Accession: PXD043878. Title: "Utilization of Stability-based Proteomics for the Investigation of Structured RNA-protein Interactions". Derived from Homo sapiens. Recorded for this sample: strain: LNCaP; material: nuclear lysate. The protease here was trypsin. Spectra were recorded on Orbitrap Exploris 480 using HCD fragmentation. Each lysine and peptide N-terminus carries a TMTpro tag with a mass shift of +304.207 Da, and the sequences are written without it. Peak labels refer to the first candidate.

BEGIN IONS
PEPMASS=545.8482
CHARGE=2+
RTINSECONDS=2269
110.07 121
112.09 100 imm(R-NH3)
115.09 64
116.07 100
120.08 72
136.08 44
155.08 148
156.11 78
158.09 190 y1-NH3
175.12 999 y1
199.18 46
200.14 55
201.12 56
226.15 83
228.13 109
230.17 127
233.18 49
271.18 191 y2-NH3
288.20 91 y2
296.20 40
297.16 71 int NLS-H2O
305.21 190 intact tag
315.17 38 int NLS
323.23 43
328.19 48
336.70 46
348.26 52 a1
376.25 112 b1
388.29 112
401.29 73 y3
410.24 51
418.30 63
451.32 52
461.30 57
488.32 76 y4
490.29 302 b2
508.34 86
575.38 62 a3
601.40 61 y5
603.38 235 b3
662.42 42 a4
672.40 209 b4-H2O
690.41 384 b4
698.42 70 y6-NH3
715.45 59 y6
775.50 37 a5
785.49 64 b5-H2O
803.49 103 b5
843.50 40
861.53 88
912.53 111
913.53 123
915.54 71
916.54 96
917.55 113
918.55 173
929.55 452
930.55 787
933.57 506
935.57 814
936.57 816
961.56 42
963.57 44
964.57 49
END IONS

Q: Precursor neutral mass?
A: 1089.682 Da = 2 × (m/z − 1.00728).

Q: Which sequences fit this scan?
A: ANLSLLR
Estimated confidence: 99%

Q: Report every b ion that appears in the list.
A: b1, b2, b3, b4 and b5.